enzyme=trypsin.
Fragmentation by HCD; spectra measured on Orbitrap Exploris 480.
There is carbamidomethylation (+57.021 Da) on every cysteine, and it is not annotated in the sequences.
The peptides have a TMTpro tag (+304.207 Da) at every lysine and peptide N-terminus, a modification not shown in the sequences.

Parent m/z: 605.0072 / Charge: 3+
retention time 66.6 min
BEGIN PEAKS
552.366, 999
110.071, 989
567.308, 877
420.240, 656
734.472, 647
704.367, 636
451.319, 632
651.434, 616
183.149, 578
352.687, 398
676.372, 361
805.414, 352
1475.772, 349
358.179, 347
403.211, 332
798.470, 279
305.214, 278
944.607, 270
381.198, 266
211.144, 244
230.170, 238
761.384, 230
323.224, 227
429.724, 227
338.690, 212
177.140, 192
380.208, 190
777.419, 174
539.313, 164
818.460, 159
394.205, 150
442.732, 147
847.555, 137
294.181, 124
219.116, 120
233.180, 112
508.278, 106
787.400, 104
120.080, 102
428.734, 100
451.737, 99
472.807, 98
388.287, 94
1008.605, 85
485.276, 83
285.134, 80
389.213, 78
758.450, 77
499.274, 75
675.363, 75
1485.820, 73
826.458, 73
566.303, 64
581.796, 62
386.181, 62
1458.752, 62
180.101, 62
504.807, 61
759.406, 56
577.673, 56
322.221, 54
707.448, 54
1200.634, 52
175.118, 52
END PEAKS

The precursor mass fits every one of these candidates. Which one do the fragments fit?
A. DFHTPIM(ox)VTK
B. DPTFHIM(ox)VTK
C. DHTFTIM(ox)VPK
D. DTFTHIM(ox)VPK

Answer: A, DFHTPIM(ox)VTK. b and y ions matched in the spectrum: 15 for A, 8 for B, 6 for C and 2 for D.

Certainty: very strong
Peaks accounted for: 110.07 (immonium H); 120.08 (immonium F); 183.15 (internal PI-28); 211.14 (internal PI); 285.13 (internal FH); 305.21 (tag ion); 352.69 (b3(2+)); 358.18 (internal PIM(ox)); 386.18 (internal FHT); 394.21 (b4-18(2+)); 403.21 (b4(2+)); 420.24 (b1); 442.73 (b5-18(2+)); 451.32 (y1); 451.74 (b5(2+)); 472.81 (y6-64(2+)); 499.27 (b6-18(2+)); 504.81 (y6(2+)); 508.28 (b6(2+)); 539.31 (a2); 552.37 (y2); 567.31 (b2); 581.80 (b7(2+)); 651.43 (y3); 676.37 (a3); 704.37 (b3); 734.47 (y4-64); 777.42 (a4); 787.40 (b4-18); 798.47 (y4); 805.41 (b4); 847.56 (y5-64); 944.61 (y6-64); 1008.61 (y6)